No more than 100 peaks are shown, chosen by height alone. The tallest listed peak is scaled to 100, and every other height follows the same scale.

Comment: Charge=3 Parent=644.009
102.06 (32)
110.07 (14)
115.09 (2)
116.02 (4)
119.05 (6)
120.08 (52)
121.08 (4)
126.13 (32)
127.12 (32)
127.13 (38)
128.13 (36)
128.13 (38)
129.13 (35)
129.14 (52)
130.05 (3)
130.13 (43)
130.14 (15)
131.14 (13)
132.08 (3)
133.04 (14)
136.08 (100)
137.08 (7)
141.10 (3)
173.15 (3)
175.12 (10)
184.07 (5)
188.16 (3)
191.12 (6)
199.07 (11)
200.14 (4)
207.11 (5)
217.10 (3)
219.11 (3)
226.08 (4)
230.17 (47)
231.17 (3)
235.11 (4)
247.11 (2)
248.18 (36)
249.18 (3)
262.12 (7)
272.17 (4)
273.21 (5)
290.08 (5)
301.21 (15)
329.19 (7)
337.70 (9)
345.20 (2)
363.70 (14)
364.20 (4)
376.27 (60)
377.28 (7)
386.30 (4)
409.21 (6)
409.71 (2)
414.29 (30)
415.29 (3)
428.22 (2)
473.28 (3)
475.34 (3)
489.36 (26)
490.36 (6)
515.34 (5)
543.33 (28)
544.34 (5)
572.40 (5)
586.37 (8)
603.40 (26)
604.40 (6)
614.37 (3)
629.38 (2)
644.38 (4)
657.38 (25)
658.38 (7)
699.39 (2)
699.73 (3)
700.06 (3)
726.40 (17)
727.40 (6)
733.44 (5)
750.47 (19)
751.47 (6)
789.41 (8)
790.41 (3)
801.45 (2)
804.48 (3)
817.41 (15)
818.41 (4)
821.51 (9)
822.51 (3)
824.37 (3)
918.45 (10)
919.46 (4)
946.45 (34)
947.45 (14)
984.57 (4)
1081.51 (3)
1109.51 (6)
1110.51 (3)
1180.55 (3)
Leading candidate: [TMT6plex]-AIENC[Carbamidomethyl]EYAFNLK[TMT6plex] (99%)
Mods: a TMT 6/10/11-plex tag on the N-terminus, carbamidomethylation on C5 and a TMT 6/10/11-plex tag on K12
Theoretical neutral mass: 1929.0072 Da
Explained intensity: 82%
Backbone bonds with an ion: 11 of 11
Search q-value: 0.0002
From protein: Mothers against decapentaplegic homolog 2 (Smad2, Q62432)
Location: 145-156
Species: Mus musculus
What each peak is: 376.27 is y1; 489.36 is y2; 603.40 is y3; 750.47 is y4; 821.51 is y5; 984.57 is y6; 301.21 is b1; 414.29 is b2; 543.33 is b3; 657.38 is b4; 817.41 is b5; 946.45 is b6; 1109.51 is b7; 1180.55 is b8; 586.37 is y3-NH3; 733.44 is y4-NH3; 804.48 is y5-NH3; 273.21 is a1; 386.30 is a2; 515.34 is a3; 629.38 is a4; 789.41 is a5; 918.45 is a6; 1081.51 is a7; 191.12 is int AF-CO; 207.11 is int YA-CO; 219.11 is int AF; 235.11 is int YA; 262.12 is int FN; 290.08 is int C[Carbamidomethyl]E; 102.06 is immonium E; 120.08 is immonium F; 133.04 is immonium C(cam); 136.08 is immonium Y; 230.17 is tag ion; 126.13 is reporter; 127.12 is reporter; 127.13 is reporter; 128.13 is reporter; 128.13 is reporter; 129.13 is reporter; 129.14 is reporter; 130.13 is reporter; 130.14 is reporter; 131.14 is reporter; 121.08 is immonium F iso1; 137.08 is immonium Y iso1; 231.17 is tag ion iso1; 377.28 is y1 iso1; 415.29 is b2 iso1; 490.36 is y2 iso1; 544.34 is b3 iso1; 604.40 is y3 iso1; 658.38 is b4 iso1; 751.47 is y4 iso1; 790.41 is a5 iso1; 818.41 is b5 iso1; 822.51 is y5 iso1; 919.46 is a6 iso1; 947.45 is b6 iso1; 1110.51 is b7 iso1

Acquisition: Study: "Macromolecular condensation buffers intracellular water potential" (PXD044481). Sample origin: Mus musculus. Protease for the digest: trypsin. The instrument was Q Exactive, and the fragmentation method was HCD.